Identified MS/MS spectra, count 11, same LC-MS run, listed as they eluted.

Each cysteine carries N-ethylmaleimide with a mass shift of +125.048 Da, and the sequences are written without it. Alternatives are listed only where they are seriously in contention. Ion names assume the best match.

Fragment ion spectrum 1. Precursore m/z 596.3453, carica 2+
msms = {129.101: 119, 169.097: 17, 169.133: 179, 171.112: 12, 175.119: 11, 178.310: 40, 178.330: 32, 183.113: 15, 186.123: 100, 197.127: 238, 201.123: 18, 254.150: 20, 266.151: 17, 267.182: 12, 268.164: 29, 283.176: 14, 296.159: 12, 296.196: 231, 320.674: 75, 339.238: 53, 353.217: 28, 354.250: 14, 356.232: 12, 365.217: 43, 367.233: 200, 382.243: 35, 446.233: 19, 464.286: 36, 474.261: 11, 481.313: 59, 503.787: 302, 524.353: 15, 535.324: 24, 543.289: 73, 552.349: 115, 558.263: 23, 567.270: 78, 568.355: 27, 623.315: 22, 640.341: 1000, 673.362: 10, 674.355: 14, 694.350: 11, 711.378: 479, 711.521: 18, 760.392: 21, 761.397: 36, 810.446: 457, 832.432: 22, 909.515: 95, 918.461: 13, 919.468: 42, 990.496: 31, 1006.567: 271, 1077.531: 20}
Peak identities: 175.119: y1+ +R | 446.233: y4+ +PSS | 543.289: y5+ +P | 640.341: y6+ +P | 320.674: y6++ | 711.378: y7+ +A | 810.446: y8+ +V | 909.515: y9+ +V | 1006.567: y10+ +P | 503.787: y10++ | 186.123: b2+ +GK | 283.176: b3+ +P | 382.243: b4+ +V | 481.313: b5+ +V | 552.349: b6+ +A | 623.315: y6-NH3+ | 694.350: y7-NH3+ | 169.097: b2-NH3+ | 266.151: b3-NH3+ | 365.217: b4-NH3+ | 464.286: b5-NH3+ | 535.324: b6-NH3+ | 268.164: b6-NH3++ | 354.250: a4+ | 524.353: a6+ | 169.133: int. PV-CO | 171.112: int. VA | 197.127: int. PV | 296.196: int. PVV | 367.233: int. PVVA
Peptide: GKPVVAPPPSSR (confidence 99%)

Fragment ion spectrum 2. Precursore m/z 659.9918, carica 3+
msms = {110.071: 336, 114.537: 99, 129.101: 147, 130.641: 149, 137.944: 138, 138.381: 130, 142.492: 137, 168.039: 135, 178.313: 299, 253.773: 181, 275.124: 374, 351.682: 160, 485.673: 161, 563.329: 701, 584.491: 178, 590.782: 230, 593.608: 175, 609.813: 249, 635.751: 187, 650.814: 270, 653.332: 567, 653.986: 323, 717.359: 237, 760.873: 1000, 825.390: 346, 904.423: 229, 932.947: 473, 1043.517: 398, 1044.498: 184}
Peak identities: 563.329: y5+ | 609.813: y12++ | 653.332: y13++ +S | 717.359: y14++ +Q | 760.873: y15++ +S | 825.390: y16++ +E | 904.423: y18++ +SA | 932.947: y19++ +G | 1043.517: y10-NH3+ | 653.986: parent-H2O+++ | 110.071: imm H
Peptide: IGSAESQSSATSATHPPPPR (confidence 90%)

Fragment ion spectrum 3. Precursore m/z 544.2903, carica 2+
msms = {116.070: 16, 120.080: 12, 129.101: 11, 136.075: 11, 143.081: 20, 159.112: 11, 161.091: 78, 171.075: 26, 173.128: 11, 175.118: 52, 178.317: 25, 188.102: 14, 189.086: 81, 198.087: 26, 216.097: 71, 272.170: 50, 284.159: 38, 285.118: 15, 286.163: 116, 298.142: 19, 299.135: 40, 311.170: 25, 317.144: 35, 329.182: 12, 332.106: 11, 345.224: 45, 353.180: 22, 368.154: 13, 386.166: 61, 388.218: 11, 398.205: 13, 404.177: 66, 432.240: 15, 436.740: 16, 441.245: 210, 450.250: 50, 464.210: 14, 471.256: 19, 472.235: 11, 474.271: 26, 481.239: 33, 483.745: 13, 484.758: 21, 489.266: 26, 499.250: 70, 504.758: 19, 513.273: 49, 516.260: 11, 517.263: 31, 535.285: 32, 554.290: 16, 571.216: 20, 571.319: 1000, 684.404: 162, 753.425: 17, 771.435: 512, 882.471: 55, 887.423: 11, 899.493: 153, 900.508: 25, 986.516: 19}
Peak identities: 175.118: y1+ +R | 345.224: y3+ +AV | 474.271: y4+ +E | 571.319: y5+ +P | 286.163: y5++ | 684.404: y6+ +L | 771.435: y7+ +S | 899.493: y8+ +Q | 450.250: y8++ | 986.516: y9+ +S | 189.086: b2+ +TS | 317.144: b3+ +Q | 404.177: b4+ +S | 517.263: b5+ +L | 554.290: y5-NH3+ | 753.425: y7-H2O+ | 882.471: y8-NH3+ | 441.245: y8-H2O++ | 484.758: y9-H2O++ | 171.075: b2-H2O+ | 299.135: b3-H2O+ | 386.166: b4-H2O+ | 499.250: b5-H2O+ | 161.091: a2+ | 489.266: a5+ | 535.285: parent-H2O++ | 188.102: int. SQ-CO | 198.087: int. SQ-H2O | 216.097: int. SQ | 298.142: int. PEA | 311.170: int. QSL-H2O | 329.182: int. QSL
Peptide: TSQSLPEAVR (confidence 99%)

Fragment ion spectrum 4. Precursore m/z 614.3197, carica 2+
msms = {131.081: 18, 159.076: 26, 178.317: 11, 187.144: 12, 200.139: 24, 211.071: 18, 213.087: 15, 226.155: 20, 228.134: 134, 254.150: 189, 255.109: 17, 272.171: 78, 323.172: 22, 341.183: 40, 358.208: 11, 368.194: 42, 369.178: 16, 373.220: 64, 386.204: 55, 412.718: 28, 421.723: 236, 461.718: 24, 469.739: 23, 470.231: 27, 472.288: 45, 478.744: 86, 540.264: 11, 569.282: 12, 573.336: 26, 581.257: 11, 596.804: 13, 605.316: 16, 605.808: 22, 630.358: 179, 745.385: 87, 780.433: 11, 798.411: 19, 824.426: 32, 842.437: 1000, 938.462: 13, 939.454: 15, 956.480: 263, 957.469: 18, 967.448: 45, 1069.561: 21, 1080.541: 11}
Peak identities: 272.171: y2+ +PR | 373.220: y3+ +T | 472.288: y4+ +V | 573.336: y5+ +T | 630.358: y6+ +G | 745.385: y7+ +D | 842.437: y8+ +P | 421.723: y8++ | 478.744: y9++ +N | 1069.561: y10+ +I | 159.076: b2+ +GT | 386.204: b4+ +IN | 824.426: y8-H2O+ | 412.718: y8-H2O++ | 469.739: y9-H2O++ | 470.231: y9-NH3++ | 254.150: b3-H2O+ | 368.194: b4-H2O+ | 369.178: b4-NH3+ | 581.257: b6-NH3+ | 938.462: b10-H2O+ | 131.081: a2+ | 358.208: a4+ | 605.316: parent-H2O++ | 605.808: parent-NH3++ | 200.139: int. IN-CO | 213.087: int. PD | 228.134: int. IN
Peptide: GTINPDGTVTPR (confidence 99%)

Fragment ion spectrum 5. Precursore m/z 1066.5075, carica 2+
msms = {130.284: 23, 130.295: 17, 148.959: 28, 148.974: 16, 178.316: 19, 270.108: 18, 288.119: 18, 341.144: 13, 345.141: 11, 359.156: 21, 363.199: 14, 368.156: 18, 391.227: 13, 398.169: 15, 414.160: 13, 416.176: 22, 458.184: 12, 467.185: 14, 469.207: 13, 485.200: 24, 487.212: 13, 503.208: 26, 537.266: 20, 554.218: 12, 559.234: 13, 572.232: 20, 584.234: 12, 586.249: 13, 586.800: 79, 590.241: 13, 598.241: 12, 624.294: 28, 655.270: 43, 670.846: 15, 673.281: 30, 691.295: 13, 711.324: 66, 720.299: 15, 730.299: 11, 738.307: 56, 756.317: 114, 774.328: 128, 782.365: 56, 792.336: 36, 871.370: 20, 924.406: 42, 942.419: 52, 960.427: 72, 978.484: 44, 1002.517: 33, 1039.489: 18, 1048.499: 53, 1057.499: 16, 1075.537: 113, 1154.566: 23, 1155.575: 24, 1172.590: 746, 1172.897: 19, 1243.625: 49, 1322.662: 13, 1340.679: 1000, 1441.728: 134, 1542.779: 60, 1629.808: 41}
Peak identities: 363.199: y3+ +STR | 537.266: y5+ +SS | 624.294: y6+ +S | 711.324: y7+ +S | 782.365: y8+ +A | 978.484: y10+ +PV | 1075.537: y11+ +P | 1172.590: y12+ +P | 586.800: y12++ | 1243.625: y13+ +A | 1340.679: y14+ +P | 670.846: y14++ | 1441.728: y15+ +T | 1542.779: y16+ +T | 1629.808: y17+ +S | 288.119: b3+ +ASE | 359.156: b4+ +A | 416.176: b5+ +G | 503.208: b6+ +S | 590.241: b7+ +S | 691.295: b8+ +T | 792.336: b9+ +T | 960.427: b11+ +PA | 1155.575: y12-NH3+ | 1322.662: y14-H2O+ | 270.108: b3-H2O+ | 341.144: b4-H2O+ | 398.169: b5-H2O+ | 485.200: b6-H2O+ | 572.232: b7-H2O+ | 673.281: b8-H2O+ | 774.328: b9-H2O+ | 942.419: b11-H2O+ | 345.141: int. SEAG
Peptide: ASEAGSSTTPAPPPVASSSSSTR (confidence 99%)

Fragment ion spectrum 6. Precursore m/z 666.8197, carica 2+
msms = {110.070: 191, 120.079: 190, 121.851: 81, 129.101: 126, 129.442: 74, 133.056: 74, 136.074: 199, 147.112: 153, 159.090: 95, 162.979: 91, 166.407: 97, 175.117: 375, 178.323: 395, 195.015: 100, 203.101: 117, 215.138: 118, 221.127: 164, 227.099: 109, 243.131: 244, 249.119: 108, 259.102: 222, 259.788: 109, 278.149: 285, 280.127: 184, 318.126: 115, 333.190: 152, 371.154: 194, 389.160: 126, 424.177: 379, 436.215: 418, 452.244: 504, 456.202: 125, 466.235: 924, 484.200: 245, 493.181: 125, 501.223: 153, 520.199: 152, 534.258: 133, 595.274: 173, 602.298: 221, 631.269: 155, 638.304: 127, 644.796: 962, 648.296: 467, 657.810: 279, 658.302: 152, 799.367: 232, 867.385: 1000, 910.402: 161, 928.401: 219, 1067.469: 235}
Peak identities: 175.117: y1+ +R | 466.235: y3+ +QY | 799.367: y6+ +FAD | 928.401: y7+ +E | 249.119: b2+ +TF | 534.258: b4+ +RE | 867.385: b7+ +FAD | 910.402: y7-H2O+ | 1067.469: y8-NH3+ | 221.127: a2+ | 657.810: parent-H2O++ | 658.302: parent-NH3++ | 120.079: imm F | 136.074: imm Y
Peptide: TFREFADQYR (confidence 98%)

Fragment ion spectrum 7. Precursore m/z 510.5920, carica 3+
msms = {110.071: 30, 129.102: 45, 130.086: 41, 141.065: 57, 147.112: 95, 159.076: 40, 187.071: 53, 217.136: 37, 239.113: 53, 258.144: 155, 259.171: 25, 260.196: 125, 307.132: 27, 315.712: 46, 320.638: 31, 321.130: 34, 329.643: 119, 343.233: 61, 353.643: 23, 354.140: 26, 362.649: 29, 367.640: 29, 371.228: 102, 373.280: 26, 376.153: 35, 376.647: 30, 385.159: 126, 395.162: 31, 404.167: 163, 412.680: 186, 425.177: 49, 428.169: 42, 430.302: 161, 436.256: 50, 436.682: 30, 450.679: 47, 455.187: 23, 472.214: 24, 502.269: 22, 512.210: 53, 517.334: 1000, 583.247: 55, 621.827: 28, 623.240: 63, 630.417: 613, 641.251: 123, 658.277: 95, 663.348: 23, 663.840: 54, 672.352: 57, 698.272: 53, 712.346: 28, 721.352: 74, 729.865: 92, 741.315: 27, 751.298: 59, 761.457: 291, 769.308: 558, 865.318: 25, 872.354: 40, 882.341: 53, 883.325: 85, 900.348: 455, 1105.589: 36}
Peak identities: 147.112: y1+ +K | 260.196: y2+ +I | 373.280: y3+ +L | 430.302: y4+ +G | 517.334: y5+ +S | 259.171: y5++ | 630.417: y6+ +I | 315.712: y6++ | 761.457: y7+ +M | 1105.589: y10+ +SEQ | 621.827: y11++ +H | 672.352: y12++ +T | 729.865: y13++ +D | 187.071: b2+ +AD | 425.177: b4+ +TH | 512.210: b5+ +S | 641.251: b6+ +E | 321.130: b6++ | 769.308: b7+ +Q | 385.159: b7++ | 900.348: b8+ +M | 450.679: b8++ | 129.102: y1-H2O+ | 130.086: y1-NH3+ | 436.256: y8-H2O++ | 663.348: y12-H2O++ | 663.840: y12-NH3++ | 721.352: y13-NH3++ | 623.240: b6-H2O+ | 751.298: b7-H2O+ | 376.153: b7-H2O++ | 376.647: b7-NH3++ | 882.341: b8-H2O+ | 883.325: b8-NH3+ | 159.076: a2+ | 741.315: a7+ | 872.354: a8+ | 239.113: int. TH | 258.144: int. ISG | 354.140: int. DTH | 371.228: int. ISGL | 455.187: int. THSE | 110.071: imm H
Peptide: ADTHSEQMISGLIK (confidence 99%)

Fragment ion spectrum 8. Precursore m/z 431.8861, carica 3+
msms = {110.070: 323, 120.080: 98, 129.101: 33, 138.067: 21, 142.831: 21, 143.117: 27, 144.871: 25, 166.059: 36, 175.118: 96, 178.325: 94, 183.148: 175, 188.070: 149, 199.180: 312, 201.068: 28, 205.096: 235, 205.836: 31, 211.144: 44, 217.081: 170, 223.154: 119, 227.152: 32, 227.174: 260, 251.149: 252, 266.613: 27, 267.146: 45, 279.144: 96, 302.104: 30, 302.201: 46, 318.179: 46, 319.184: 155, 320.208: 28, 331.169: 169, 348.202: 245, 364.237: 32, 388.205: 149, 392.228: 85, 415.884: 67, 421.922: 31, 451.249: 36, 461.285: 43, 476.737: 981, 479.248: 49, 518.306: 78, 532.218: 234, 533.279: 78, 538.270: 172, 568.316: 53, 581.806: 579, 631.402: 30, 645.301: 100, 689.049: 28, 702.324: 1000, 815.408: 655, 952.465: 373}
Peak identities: 175.118: y1+ +R | 532.218: y3+ +CE | 266.613: y3++ | 645.301: y4+ +I | 702.324: y5+ +G | 815.408: y6+ +L | 952.465: y7+ +H | 476.737: y7++ | 533.279: y8++ +I | 581.806: y9++ +P | 388.205: y9+++ | 479.248: b4+ | 451.249: a4+ | 183.148: int. PI-CO | 211.144: int. PI | 223.154: int. IH-CO | 251.149: int. IH | 348.202: int. PIH | 461.285: int. PIHL | 518.306: int. PIHLG | 110.070: imm H
Peptide: MPIHLGICER (confidence 99%)

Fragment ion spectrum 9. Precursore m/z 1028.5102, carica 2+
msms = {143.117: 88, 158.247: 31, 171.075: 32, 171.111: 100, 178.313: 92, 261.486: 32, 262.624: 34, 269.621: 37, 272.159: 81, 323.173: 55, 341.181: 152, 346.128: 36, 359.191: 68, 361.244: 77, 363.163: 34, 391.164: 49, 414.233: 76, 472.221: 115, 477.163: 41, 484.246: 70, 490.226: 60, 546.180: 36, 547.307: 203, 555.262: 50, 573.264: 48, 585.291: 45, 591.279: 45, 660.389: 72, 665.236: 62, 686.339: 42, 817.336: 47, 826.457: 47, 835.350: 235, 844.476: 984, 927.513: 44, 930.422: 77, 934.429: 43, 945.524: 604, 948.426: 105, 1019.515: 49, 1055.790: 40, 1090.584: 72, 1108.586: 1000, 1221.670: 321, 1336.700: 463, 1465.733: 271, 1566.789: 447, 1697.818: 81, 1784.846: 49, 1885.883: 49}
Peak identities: 361.244: y3+ +TIK | 547.307: y5+ +GE | 660.389: y6+ +L | 844.476: y8+ +PS | 945.524: y9+ +T | 1108.586: y10+ +Y | 1221.670: y11+ +I | 1336.700: y12+ +D | 1465.733: y13+ +E | 1566.789: y14+ +T | 1697.818: y15+ +M | 1784.846: y16+ +S | 1885.883: y17+ +T | 171.111: b2+ +AV | 272.159: b3+ +T | 359.191: b4+ +S | 490.226: b5+ +M | 591.279: b6+ +T | 835.350: b8+ +ED | 948.426: b9+ +I | 826.457: y8-H2O+ | 927.513: y9-H2O+ | 1090.584: y10-H2O+ | 341.181: b4-H2O+ | 472.221: b5-H2O+ | 573.264: b6-H2O+ | 817.336: b8-H2O+ | 930.422: b9-H2O+ | 143.117: a2+ | 1019.515: parent-H2O++ | 477.163: int. MTED
Peptide: AVTSMTEDIYTPSLGETIK (confidence 99%)

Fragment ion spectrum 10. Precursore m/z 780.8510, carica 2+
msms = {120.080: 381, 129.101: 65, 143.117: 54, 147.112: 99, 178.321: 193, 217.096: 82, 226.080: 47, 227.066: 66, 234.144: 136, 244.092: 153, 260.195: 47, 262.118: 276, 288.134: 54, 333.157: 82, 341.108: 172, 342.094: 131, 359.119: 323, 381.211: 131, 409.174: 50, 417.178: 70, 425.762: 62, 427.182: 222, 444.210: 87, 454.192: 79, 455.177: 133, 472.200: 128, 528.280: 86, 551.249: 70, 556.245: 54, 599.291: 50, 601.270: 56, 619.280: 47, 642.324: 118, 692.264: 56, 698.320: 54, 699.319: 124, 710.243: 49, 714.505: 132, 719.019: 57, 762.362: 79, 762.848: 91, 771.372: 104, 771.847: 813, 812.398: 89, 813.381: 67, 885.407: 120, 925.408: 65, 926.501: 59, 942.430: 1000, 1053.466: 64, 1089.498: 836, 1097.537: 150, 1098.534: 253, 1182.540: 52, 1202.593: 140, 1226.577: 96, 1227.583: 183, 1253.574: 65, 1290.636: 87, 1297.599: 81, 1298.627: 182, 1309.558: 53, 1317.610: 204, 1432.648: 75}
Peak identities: 147.112: y1+ +K | 234.144: y2+ +S | 381.211: y3+ +F | 528.280: y4+ +F | 642.324: y5+ +N | 771.372: y6+ +E | 885.407: y7+ +N | 942.430: y8+ +G | 1089.498: y9+ +F | 1202.593: y10+ +L | 1317.610: y11+ +D | 1432.648: y12+ +D | 244.092: b2+ +QD | 359.119: b3+ +D | 472.200: b4+ +L | 129.101: y1-H2O+ | 925.408: y8-NH3+ | 226.080: b2-H2O+ | 227.066: b2-NH3+ | 341.108: b3-H2O+ | 342.094: b3-NH3+ | 454.192: b4-H2O+ | 455.177: b4-NH3+ | 1309.558: b11-H2O+ | 444.210: a4+ | 771.847: parent-H2O++ | 262.118: int. NF | 120.080: imm F
Peptide: QDDLFGNENFFSK (confidence 99%)

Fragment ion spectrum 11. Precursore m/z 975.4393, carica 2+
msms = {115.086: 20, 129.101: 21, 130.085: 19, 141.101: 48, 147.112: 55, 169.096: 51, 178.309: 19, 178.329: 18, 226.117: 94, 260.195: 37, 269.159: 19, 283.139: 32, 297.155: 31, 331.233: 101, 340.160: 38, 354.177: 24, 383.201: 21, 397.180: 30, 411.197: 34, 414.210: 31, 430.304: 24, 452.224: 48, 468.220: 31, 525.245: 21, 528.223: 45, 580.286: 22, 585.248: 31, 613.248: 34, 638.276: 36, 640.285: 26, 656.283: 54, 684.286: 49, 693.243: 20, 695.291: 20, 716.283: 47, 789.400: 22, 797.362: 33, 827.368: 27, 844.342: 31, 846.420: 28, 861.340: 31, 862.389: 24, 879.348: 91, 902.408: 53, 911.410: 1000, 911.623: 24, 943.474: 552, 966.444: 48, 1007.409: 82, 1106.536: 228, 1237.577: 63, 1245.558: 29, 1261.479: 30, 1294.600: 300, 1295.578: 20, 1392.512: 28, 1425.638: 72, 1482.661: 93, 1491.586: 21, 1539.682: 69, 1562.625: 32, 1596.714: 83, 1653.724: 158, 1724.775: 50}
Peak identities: 147.112: y1+ +K | 260.195: y2+ +L | 331.233: y3+ +A | 430.304: y4+ +V | 789.400: y6+ +CM | 846.420: y7+ +G | 943.474: y8+ +P | 1106.536: y9+ +Y | 1237.577: y10+ +M | 1294.600: y11+ +G | 1425.638: y12+ +M | 1482.661: y13+ +G | 1539.682: y14+ +G | 1596.714: y15+ +G | 1653.724: y16+ +G | 827.368: y16++ | 1724.775: y17+ +A | 911.410: y18++ +P | 226.117: b3+ +GAP | 297.155: b4+ +A | 354.177: b5+ +G | 411.197: b6+ +G | 468.220: b7+ +G | 525.245: b8+ +G | 656.283: b9+ +M | 844.342: b11+ +GM | 1007.409: b12+ +Y | 129.101: y1-H2O+ | 130.085: y1-NH3+ | 638.276: b9-H2O+ | 695.291: b10-H2O+ | 269.159: a4+ | 383.201: a6+ | 966.444: parent-H2O++ | 141.101: int. AP-CO | 169.096: int. AP | 283.139: int. PAGG | 340.160: int. PAGGG | 397.180: int. PAGGGG | 613.248: int. PGCMV | 684.286: int. PGCMVA
Peptide: GAPAGGGGMGMYPGCMVALK (confidence 99%)

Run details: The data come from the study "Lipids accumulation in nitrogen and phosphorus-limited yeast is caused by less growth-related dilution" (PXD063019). Species in the dataset: Yarrowia lipolytica and Rhodotorula toruloides. Sample details: strain: IFO0880; material: cells; method: label-free data-dependent acquisition, Orbitrap Fusion Lumos. Protein cleavage by trypsin. Precursors were fragmented using HCD.